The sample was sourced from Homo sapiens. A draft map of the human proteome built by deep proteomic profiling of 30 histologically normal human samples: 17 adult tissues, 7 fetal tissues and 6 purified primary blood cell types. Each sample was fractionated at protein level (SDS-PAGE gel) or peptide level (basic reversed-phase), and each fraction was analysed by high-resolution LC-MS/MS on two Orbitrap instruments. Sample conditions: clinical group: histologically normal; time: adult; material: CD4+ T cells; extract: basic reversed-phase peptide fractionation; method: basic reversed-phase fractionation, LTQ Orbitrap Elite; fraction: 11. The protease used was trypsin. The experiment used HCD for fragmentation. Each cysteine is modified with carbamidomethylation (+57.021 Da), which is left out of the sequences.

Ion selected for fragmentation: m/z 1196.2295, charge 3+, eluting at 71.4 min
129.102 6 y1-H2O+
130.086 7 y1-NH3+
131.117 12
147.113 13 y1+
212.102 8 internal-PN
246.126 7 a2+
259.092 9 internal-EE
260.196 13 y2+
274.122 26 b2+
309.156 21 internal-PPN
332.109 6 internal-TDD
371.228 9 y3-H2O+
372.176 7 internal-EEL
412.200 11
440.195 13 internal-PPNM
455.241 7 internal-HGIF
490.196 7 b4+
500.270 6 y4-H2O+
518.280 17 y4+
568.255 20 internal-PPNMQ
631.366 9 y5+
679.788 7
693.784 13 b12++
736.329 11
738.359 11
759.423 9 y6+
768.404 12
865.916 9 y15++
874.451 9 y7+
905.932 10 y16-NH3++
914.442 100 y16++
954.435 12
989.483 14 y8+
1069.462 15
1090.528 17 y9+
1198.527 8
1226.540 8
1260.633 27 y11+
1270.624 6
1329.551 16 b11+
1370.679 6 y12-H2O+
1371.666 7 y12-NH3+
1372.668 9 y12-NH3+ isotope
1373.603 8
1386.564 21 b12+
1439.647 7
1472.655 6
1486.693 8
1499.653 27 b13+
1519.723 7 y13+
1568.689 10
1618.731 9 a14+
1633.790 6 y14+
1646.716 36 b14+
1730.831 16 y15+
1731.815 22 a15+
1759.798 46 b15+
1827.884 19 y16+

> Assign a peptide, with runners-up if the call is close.
LCSEMEELAEHGIFLPPNMQGLTDDQIEELK
Reliability: high

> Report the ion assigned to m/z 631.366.
m/z 631.366 is labelled y5+, which refers to the last 5 residues (IEELK), charge 1+.

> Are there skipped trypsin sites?
No.

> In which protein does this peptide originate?
Cilia- and flagella-associated protein 298 (CFAP298, P57076), residues 44 to 74.